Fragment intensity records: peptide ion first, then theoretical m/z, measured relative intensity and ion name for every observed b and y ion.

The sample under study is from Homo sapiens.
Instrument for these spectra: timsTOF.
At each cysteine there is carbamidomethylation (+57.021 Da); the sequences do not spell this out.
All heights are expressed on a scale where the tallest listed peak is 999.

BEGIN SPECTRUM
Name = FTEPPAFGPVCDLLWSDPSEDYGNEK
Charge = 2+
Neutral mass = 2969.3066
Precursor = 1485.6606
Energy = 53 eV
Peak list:
m_z 390.198; ab 385; label y3
m_z 447.220; ab 393; label y4
m_z 610.283; ab 433; label y5
m_z 643.309; ab 999; label b6
m_z 1240.496; ab 307; label y11
END SPECTRUM

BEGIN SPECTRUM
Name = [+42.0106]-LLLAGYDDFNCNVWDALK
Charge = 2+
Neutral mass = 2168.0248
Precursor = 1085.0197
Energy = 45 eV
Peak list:
m_z 269.186; ab 566; label b2
m_z 382.270; ab 999; label b3
m_z 446.261; ab 389; label y4
m_z 453.307; ab 316; label b4
m_z 510.329; ab 627; label b5
m_z 632.340; ab 305; label y5
m_z 673.392; ab 549; label b6
m_z 731.409; ab 311; label y6
m_z 788.419; ab 427; label b7
m_z 845.452; ab 333; label y7
m_z 903.446; ab 216; label b8
m_z 1005.482; ab 400; label y8
m_z 1050.514; ab 305; label b9
m_z 1119.525; ab 261; label y9
m_z 1164.557; ab 555; label b10
m_z 1266.594; ab 183; label y10
m_z 1324.588; ab 161; label b11
m_z 1496.647; ab 161; label y12
m_z 1537.699; ab 183; label b13
END SPECTRUM

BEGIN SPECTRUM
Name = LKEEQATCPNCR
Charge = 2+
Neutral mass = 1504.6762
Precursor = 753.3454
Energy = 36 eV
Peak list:
m_z 371.229; ab 880; label b3
m_z 706.276; ab 686; label y5
m_z 807.324; ab 212; label y6
m_z 878.361; ab 296; label y7
m_z 1006.419; ab 372; label y8
m_z 1135.462; ab 474; label y9
m_z 1171.541; ab 999; label b10
END SPECTRUM

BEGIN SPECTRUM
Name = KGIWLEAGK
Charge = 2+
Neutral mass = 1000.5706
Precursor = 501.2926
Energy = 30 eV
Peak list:
m_z 275.171; ab 321; label y3
m_z 299.208; ab 362; label b3
m_z 404.214; ab 549; label y4
m_z 485.287; ab 336; label b4
m_z 517.298; ab 175; label y5
m_z 598.371; ab 286; label b5
m_z 703.377; ab 999; label y6
m_z 727.414; ab 324; label b6
m_z 798.451; ab 175; label b7
m_z 816.461; ab 237; label y7
m_z 855.472; ab 342; label b8
m_z 873.483; ab 523; label y8
END SPECTRUM

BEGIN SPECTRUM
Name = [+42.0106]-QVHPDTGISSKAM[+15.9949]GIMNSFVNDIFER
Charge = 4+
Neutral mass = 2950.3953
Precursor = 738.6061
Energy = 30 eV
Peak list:
m_z 304.162; ab 448; label y2
m_z 446.730; ab 442; label y7^2
m_z 451.230; ab 615; label y3
m_z 564.314; ab 359; label y4
m_z 596.801; ab 224; label b11^2
m_z 620.801; ab 506; label y10^2
m_z 632.320; ab 563; label b12^2
m_z 679.341; ab 563; label y5
m_z 734.348; ab 967; label b14^2
m_z 790.891; ab 749; label b15^2
m_z 793.384; ab 410; label y6
m_z 856.411; ab 179; label b16^2
m_z 892.452; ab 301; label y7
m_z 913.432; ab 647; label b17^2
m_z 956.948; ab 999; label b18^2
m_z 1030.482; ab 359; label b19^2
m_z 1080.017; ab 711; label b20^2
END SPECTRUM

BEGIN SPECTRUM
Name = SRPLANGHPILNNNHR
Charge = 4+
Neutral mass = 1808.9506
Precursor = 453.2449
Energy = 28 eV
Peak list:
m_z 244.140; ab 370; label b2
m_z 312.178; ab 404; label y2
m_z 327.657; ab 347; label y5^2
m_z 341.193; ab 207; label b3
m_z 384.199; ab 449; label y6^2
m_z 426.221; ab 357; label y3
m_z 440.741; ab 353; label y7^2
m_z 454.277; ab 394; label b4
m_z 489.267; ab 78; label y8^2
m_z 525.314; ab 150; label b5
m_z 540.264; ab 999; label y4
m_z 643.329; ab 170; label y11^2
m_z 654.307; ab 156; label y5
m_z 767.391; ab 605; label y6
m_z 880.475; ab 340; label y7
m_z 977.528; ab 102; label y8
END SPECTRUM

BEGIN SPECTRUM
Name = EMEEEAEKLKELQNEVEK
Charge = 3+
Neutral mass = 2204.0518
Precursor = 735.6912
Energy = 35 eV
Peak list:
m_z 519.176; ab 352; label b4
m_z 609.290; ab 999; label b10^2
m_z 618.309; ab 318; label y5
m_z 679.388; ab 823; label y11^2
m_z 719.255; ab 465; label b6
m_z 730.353; ab 846; label b12^2
m_z 743.909; ab 477; label y12^2
m_z 746.368; ab 494; label y6
m_z 779.428; ab 857; label y13^2
m_z 843.949; ab 307; label y14^2
m_z 848.298; ab 187; label b7
m_z 851.404; ab 318; label b14^2
m_z 859.452; ab 250; label y7
m_z 908.470; ab 295; label y15^2
m_z 965.459; ab 778; label b16^2
m_z 972.992; ab 863; label y16^2
m_z 988.495; ab 250; label y8
m_z 1029.980; ab 488; label b17^2
m_z 1038.512; ab 290; label y17^2
m_z 1089.477; ab 238; label b9
m_z 1116.589; ab 437; label y9
m_z 1229.674; ab 131; label y10
END SPECTRUM

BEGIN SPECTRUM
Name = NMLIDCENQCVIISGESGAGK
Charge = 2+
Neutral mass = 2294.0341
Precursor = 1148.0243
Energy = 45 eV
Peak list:
m_z 275.171; ab 685; label y3
m_z 332.193; ab 349; label y4
m_z 359.175; ab 592; label b3
m_z 419.225; ab 336; label y5
m_z 472.259; ab 491; label b4
m_z 548.267; ab 477; label y6
m_z 587.286; ab 650; label b5
m_z 605.289; ab 239; label y7
m_z 692.321; ab 999; label y8
m_z 747.316; ab 243; label b6
m_z 805.405; ab 195; label y9
m_z 876.359; ab 310; label b7
m_z 918.489; ab 553; label y10
m_z 990.402; ab 164; label b8
m_z 1017.557; ab 239; label y11
m_z 1118.460; ab 128; label b9
m_z 1177.588; ab 371; label y12
m_z 1278.491; ab 203; label b10
m_z 1305.647; ab 305; label y13
m_z 1377.560; ab 199; label b11
m_z 1490.644; ab 248; label b12
m_z 1603.728; ab 539; label b13
END SPECTRUM

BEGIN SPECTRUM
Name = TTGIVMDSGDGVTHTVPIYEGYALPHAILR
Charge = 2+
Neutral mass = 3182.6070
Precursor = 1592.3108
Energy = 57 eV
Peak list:
m_z 706.436; ab 638; label y6
m_z 718.344; ab 420; label b7
m_z 977.424; ab 739; label b10
m_z 1110.642; ab 302; label y10
m_z 1133.514; ab 470; label b12
m_z 1571.737; ab 999; label b16
m_z 1612.885; ab 260; label y14
END SPECTRUM

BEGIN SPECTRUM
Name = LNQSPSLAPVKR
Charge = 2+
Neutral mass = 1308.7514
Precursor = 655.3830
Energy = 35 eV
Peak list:
m_z 303.214; ab 278; label y2
m_z 356.193; ab 295; label b3
m_z 443.225; ab 636; label b4
m_z 499.335; ab 443; label y4
m_z 570.372; ab 352; label y5
m_z 627.310; ab 426; label b6
m_z 683.456; ab 630; label y6
m_z 770.488; ab 290; label y7
m_z 811.431; ab 204; label b8
m_z 867.541; ab 999; label y8
m_z 954.573; ab 710; label y9
m_z 1082.632; ab 340; label y10
m_z 1196.675; ab 199; label y11
END SPECTRUM

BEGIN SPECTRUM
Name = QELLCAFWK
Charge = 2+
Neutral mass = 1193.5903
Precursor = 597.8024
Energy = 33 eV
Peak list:
m_z 258.108; ab 447; label b2
m_z 333.192; ab 406; label y2
m_z 371.193; ab 201; label b3
m_z 480.261; ab 671; label y3
m_z 484.277; ab 276; label b4
m_z 551.298; ab 436; label y4
m_z 711.328; ab 999; label y5
m_z 715.344; ab 116; label b6
m_z 824.412; ab 242; label y6
m_z 862.413; ab 216; label b7
m_z 937.496; ab 515; label y7
m_z 1066.539; ab 112; label y8
END SPECTRUM

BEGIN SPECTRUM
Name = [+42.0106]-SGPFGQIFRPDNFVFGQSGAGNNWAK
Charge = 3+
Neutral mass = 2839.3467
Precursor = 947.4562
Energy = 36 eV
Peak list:
m_z 218.150; ab 616; label y2
m_z 284.124; ab 273; label b3
m_z 488.214; ab 215; label b5
m_z 516.747; ab 923; label y10^2
m_z 516.767; ab 157; label b9^2
m_z 518.272; ab 453; label y4
m_z 545.257; ab 999; label y11^2
m_z 565.293; ab 470; label b10^2
m_z 616.273; ab 378; label b6
m_z 618.791; ab 558; label y12^2
m_z 632.315; ab 488; label y5
m_z 679.828; ab 593; label b12^2
m_z 689.337; ab 703; label y6
m_z 729.357; ab 238; label b7
m_z 741.860; ab 505; label y14^2
m_z 753.362; ab 738; label b13^2
m_z 760.374; ab 476; label y7
m_z 802.896; ab 732; label b14^2
m_z 817.395; ab 796; label y8
m_z 876.425; ab 192; label b8
m_z 876.431; ab 459; label b15^2
m_z 904.427; ab 343; label y9
m_z 904.921; ab 807; label y17^2
m_z 904.941; ab 389; label b16^2
m_z 968.971; ab 674; label b17^2
m_z 982.972; ab 395; label y18^2
m_z 1012.487; ab 250; label b18^2
m_z 1032.486; ab 593; label y10
m_z 1032.526; ab 256; label b9
m_z 1040.997; ab 779; label b19^2
m_z 1056.506; ab 621; label y19^2
m_z 1076.516; ab 668; label b20^2
m_z 1089.507; ab 558; label y11
m_z 1113.048; ab 349; label y20^2
m_z 1162.048; ab 412; label b22^2
m_z 1177.077; ab 447; label y21^2
m_z 1205.588; ab 441; label y22^2
m_z 1236.576; ab 320; label y12
m_z 1312.109; ab 581; label b24^2
m_z 1327.649; ab 459; label y24^2
m_z 1335.644; ab 372; label y13
m_z 1505.717; ab 203; label b13
m_z 1604.786; ab 244; label b14
END SPECTRUM